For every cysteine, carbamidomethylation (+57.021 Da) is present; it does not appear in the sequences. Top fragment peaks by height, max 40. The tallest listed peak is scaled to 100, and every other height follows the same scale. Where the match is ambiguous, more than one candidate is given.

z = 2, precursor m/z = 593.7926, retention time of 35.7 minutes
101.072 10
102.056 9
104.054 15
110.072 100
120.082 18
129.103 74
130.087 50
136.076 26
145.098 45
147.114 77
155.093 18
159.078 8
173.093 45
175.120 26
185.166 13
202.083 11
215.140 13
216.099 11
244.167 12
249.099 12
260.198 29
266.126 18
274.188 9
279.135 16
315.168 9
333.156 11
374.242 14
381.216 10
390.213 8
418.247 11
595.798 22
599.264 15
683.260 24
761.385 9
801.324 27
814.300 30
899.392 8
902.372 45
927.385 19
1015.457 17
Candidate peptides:
- HQQCEMLIK 99%
Theoretical neutral mass: 1185.5634 Da | Error: +6.1 ppm | Intensity explained: 50% | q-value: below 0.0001 | Source protein: 3'-5'-exodeoxyribonuclease (CAALFM_CR01550CA, A0A1D8PS00) | Precursor neutral mass: 1185.571 Da | Residues whose order the peaks leave open: H1-Q2, Q3-E5
Interpreted peaks:
- imm Q, 101.072
- imm E, 102.056
- imm M, 104.054
- imm H, 110.072
- y1-H2O, 129.103
- y1-NH3, 130.087
- y1, 147.114
- b2-NH3, 249.099
- y2, 260.198
- b2, 266.126
- b5, 683.260
- b6, 814.300
- a7, 899.392
- b7, 927.385

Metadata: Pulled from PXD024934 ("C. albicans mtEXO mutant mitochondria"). Sample source (organism): Candida albicans. Sample conditions: material: isolated mitochondria; extract: FASP trypsin digest. Protease used: trypsin. Note that the data were acquired on LTQ Orbitrap Elite with HCD fragmentation.